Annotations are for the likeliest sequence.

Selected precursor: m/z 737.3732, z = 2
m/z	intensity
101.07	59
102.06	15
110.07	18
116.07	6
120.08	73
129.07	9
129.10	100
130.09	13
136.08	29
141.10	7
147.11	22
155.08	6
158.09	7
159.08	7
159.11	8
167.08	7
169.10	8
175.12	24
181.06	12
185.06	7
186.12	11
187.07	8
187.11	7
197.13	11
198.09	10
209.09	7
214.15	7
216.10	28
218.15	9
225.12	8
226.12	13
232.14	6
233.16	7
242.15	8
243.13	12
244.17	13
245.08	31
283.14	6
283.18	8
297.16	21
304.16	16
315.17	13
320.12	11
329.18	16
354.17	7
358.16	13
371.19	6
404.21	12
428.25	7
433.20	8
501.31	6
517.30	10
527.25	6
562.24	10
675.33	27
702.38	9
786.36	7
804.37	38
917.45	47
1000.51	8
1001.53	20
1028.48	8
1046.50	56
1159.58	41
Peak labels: immonium Q = 101.07, immonium E = 102.06, y_1-NH3 = 158.09, a_2 = 159.11, b_2-H2O = 169.10, y_1 = 175.12, b_2 = 187.11, b_3-H2O = 297.16, y_2 = 304.16, b_3 = 315.17, internal-SQL = 329.18, internal-QLE = 371.19, b_4 = 428.25, y_3 = 433.20, y_4 = 562.24, y_5 = 675.33, y_6-H2O = 786.36, y_6 = 804.37, y_7 = 917.45, y_8-H2O = 1028.48, y_8 = 1046.50, y_9 = 1159.58
Call: VSQLEIELEEER (prob. 99%)
Mods: none; Theoretical neutral mass: 1472.7359 Da; Explained intensity: 42%; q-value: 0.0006; Taxon: Mus musculus; Neutral mass: 1472.732 Da

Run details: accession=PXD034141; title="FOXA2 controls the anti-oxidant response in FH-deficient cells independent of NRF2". The sample was prepared from Mus musculus. The sample was digested using trypsin. Peptides were fragmented with HCD and the spectra were recorded on Q Exactive HF.